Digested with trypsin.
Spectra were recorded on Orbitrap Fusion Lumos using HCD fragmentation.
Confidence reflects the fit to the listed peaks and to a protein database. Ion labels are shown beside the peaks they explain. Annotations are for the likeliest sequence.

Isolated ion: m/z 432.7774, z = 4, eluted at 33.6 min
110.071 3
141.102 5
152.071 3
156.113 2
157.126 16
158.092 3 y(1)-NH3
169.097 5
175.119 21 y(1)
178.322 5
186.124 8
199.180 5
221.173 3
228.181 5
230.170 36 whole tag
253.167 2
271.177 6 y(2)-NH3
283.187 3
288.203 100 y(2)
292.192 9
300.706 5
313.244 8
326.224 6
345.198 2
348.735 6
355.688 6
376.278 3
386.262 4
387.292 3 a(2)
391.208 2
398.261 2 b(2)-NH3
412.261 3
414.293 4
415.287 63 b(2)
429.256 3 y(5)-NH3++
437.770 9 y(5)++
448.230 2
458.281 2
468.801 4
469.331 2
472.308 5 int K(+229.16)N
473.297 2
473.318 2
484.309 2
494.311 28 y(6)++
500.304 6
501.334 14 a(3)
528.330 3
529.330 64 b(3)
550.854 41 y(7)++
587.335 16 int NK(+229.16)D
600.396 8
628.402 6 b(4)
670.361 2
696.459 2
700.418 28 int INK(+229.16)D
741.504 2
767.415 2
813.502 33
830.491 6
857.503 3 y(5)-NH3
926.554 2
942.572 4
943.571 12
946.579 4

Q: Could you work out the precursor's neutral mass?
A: Result 1727.080 Da; calc: (m/z − 1.00728) × 4.

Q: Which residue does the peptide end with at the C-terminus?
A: That is arginine (R).

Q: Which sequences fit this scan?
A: GK(+229.16)NVLINK(+229.16)DIR [0.99]

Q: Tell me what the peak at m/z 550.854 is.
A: The m/z 550.854 peak is y(7)++, meaning the last 7 residues (LINKDIR), charge 2+.